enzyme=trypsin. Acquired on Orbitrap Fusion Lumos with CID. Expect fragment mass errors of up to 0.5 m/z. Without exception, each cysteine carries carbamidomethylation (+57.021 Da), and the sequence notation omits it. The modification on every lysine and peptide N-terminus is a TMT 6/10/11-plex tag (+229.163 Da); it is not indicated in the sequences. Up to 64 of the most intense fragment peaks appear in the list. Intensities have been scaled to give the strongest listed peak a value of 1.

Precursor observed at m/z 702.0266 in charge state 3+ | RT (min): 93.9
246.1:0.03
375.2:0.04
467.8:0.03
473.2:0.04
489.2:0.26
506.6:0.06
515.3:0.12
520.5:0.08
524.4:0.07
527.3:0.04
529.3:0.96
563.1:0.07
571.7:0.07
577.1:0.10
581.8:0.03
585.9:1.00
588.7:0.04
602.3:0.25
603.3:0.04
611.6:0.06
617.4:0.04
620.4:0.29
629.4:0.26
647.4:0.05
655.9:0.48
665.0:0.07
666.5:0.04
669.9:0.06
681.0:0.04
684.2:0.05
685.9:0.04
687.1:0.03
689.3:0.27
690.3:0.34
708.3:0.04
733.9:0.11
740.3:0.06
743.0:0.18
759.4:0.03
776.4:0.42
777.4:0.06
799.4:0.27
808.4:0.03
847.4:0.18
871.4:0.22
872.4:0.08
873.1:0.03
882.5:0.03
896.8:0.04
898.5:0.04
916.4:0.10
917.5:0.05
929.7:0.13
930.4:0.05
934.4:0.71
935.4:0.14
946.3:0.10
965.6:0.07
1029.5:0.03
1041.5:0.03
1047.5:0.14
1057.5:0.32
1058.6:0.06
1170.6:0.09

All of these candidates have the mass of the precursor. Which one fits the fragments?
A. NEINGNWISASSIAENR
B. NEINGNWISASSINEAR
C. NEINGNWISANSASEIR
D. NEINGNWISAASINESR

B - NEINGNWISASSINEAR.

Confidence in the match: 99%
Peak labels: 246.1 (y2+) | 375.2 (y3+) | 489.2 (y4+) | 602.3 (y5+) | 689.3 (y6+) | 776.4 (y7+) | 847.4 (y8+) | 934.4 (y9+) | 467.8 (y9++) | 1047.5 (y10+) | 524.4 (y10++) | 617.4 (y11++) | 473.2 (b2+) | 871.4 (b6+) | 1057.5 (b7+) | 529.3 (b7++) | 1170.6 (b8+) | 585.9 (b8++) | 629.4 (b9++) | 665.0 (b10++) | 708.3 (b11++) | 965.6 (b16++) | 759.4 (y7-NH3+) | 916.4 (y9-H2O+) | 515.3 (y10-H2O++) | 740.3 (b5-NH3+) | 620.4 (b9-H2O++) | 655.9 (b10-H2O++) | 743.0 (b12-H2O++) | 799.4 (b13-H2O++) | 603.3 (y5+ isotope) | 777.4 (y7+ isotope) | 872.4 (b6+ isotope) | 917.5 (y9-H2O+ isotope) | 935.4 (y9+ isotope) | 1058.6 (b7+ isotope)